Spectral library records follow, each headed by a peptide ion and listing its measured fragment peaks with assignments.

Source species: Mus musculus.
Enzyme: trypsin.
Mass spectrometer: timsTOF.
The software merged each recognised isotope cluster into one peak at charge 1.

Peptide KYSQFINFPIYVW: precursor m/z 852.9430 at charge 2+
119.049 ... 7
120.081 ... 51 [imm F]
129.102 ... 22
130.065 ... 4
136.075 ... 100 [imm Y]
143.118 ... 6
146.060 ... 6
152.056 ... 5
159.091 ... 14 [imm W]
171.113 ... 5
175.119 ... 5
183.149 ... 24 [int. PI-CO]
188.070 ... 56
200.140 ... 5 [int. IN-CO]
205.097 ... 52 [y_1]
211.144 ... 20 [int. PI]
215.138 ... 4
228.134 ... 8 [int. IN]
233.165 ... 5
234.122 ... 5 [int. NF-CO]
235.144 ... 26 [int. YV-CO]
262.118 ... 4 [int. NF]
263.138 ... 14 [int. YV]
304.165 ... 30 [y_2]
374.206 ... 27 [int. PIY]
473.278 ... 8 [int. PIYV]
654.325 ... 8 [b_5]
677.364 ... 6 [y_5]
737.358 ... 4
767.410 ... 10 [b_6]
864.435 ... 5
881.452 ... 18 [b_7]
1000.524 ... 6 [a_8]
1011.492 ... 12 [b_8-NH3]
1028.517 ... 66 [b_8]
1125.571 ... 11 [b_9]
1210.651 ... 5
1221.633 ... 6 [b_10-NH3]
1238.654 ... 50 [b_10]
1401.714 ... 17 [b_11]
Reliability: firm